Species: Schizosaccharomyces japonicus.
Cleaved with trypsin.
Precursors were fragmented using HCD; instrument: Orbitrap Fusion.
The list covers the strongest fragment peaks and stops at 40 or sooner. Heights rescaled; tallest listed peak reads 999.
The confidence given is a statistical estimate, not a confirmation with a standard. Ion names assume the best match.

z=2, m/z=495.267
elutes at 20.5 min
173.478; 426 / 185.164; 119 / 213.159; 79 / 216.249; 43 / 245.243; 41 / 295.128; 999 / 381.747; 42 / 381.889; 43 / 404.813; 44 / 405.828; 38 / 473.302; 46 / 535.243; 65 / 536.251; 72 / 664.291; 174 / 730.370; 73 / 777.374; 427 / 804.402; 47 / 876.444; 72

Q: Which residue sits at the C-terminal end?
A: Arginine, i.e. R.

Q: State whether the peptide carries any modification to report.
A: None.

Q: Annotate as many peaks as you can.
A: 535.243 is y5; 664.291 is y6 +E; 777.374 is y7 +L; 876.444 is y8 +V; 213.159 is b2 +IV; 185.164 is a2

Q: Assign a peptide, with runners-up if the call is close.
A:
#1 IVLEESSGR | very high, 99%

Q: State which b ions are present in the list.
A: b2.

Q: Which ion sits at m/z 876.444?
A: m/z 876.444 is y8: the last 8 residues (VLEESSGR), charge 1+.